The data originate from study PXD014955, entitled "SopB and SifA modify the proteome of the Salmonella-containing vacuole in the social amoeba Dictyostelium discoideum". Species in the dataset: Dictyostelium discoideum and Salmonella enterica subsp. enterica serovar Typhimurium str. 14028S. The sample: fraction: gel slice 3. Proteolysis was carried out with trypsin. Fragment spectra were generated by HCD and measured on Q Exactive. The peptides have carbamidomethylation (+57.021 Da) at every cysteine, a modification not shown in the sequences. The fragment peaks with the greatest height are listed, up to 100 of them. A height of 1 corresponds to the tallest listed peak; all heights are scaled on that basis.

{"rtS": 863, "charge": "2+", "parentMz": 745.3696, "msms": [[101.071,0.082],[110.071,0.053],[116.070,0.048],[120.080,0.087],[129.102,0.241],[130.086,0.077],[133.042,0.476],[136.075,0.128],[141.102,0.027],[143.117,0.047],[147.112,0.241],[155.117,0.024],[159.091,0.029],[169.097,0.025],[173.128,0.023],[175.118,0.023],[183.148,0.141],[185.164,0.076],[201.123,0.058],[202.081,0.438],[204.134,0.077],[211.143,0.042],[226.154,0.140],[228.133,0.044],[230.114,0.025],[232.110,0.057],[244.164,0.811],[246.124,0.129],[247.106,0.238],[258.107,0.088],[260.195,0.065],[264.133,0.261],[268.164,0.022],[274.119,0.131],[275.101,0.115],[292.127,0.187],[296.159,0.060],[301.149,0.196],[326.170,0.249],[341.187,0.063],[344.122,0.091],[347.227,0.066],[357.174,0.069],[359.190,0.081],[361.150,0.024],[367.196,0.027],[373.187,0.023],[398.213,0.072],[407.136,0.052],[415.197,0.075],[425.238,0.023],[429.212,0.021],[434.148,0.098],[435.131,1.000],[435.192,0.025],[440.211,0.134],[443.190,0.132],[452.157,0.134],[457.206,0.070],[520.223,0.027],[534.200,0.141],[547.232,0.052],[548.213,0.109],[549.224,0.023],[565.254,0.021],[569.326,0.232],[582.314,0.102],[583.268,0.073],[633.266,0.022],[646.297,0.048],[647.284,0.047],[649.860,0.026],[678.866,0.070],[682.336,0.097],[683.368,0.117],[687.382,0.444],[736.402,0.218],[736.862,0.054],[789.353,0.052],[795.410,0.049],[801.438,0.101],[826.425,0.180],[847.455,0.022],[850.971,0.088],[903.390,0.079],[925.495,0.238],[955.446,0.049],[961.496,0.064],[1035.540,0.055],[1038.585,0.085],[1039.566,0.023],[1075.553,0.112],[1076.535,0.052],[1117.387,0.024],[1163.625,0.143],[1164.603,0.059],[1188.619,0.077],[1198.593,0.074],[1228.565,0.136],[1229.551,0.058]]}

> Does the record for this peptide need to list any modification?
Yes, the peptide carries methylation on E6.

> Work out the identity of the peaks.
147.11 -> y1; 244.16 -> y2; 359.19 -> y3; 569.33 -> y5; 683.37 -> y6; 826.43 -> y7; 925.50 -> y8; 1038.59 -> y9; 292.13 -> b2; 452.16 -> b3; 129.10 -> y1-H2O; 130.09 -> y1-NH3; 226.15 -> y2-H2O; 274.12 -> b2-H2O; 275.10 -> b2-NH3; 434.15 -> b3-H2O; 435.13 -> b3-NH3; 547.23 -> b4-H2O; 548.21 -> b4-NH3; 646.30 -> b5-H2O; 647.28 -> b5-NH3; 789.35 -> b6-H2O; 903.39 -> b7-H2O; 1228.57 -> b10-H2O; 1229.55 -> b10-NH3; 101.07 -> a1; 264.13 -> a2; 183.15 -> int PI-CO; 211.14 -> int PI; 230.11 -> int E[Methyl]N-CO; 258.11 -> int E[Methyl]N; 326.17 -> int PID; 357.17 -> int VE[Methyl]N; 373.19 -> int CIV; 440.21 -> int NPID; 133.04 -> C(cam) immonium; 136.08 -> Y immonium

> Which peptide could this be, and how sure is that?
QYCIVE[Methyl]NPIDPK
Chance of being right: 0.90

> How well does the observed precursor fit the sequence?
Error -2.4 ppm vs. calculated m/z 745.3714.

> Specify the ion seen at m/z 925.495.
Ion y8 is the peak at m/z 925.495: the last 8 residues (VENPIDPK), charge 1+.

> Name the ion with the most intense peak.
The signal at m/z 435.131 is annotated b3-NH3: the first 3 residues (QYC), charge 1+ after loss of ammonia.